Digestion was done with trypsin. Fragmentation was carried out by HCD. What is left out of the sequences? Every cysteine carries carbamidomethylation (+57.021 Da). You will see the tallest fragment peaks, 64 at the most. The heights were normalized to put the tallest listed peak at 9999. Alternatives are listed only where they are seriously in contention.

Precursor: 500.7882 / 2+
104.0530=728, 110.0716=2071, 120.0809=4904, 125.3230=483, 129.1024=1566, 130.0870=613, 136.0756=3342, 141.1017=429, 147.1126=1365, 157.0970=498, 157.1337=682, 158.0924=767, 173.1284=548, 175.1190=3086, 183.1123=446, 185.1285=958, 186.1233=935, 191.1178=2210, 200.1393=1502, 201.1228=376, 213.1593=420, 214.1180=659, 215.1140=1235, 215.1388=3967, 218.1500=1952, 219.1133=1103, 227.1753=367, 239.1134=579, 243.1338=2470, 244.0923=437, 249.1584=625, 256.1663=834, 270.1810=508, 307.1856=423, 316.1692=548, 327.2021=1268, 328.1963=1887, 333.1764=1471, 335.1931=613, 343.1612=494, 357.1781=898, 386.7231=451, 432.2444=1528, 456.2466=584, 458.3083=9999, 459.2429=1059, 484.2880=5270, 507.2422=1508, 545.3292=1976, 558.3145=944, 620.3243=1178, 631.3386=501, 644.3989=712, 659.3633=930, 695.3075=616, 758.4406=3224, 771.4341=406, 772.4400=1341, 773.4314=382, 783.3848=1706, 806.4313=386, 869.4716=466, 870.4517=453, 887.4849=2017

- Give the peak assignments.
  129.10  y1-H2O
130.09  y1-NH3
147.11  y1
200.14  y2-H2O
201.12  y2-NH3
215.14  a2
218.15  y2
243.13  b2
327.20  internal NVL
333.18  y3
343.16  internal ENV
357.18  b3
432.24  y4
456.25  b4
545.33  y5
644.40  y6
758.44  y7
869.47  y8-H2O
870.45  y8-NH3
887.48  y8

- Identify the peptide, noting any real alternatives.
  IENVLVDAK
Assignment confidence: 99%
Could also be: none

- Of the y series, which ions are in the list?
  y1, y2, y3, y4, y5, y6, y7 and y8.

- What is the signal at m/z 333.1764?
  It is y3 at m/z 333.1764: the last 3 residues (DAK), charge 1+.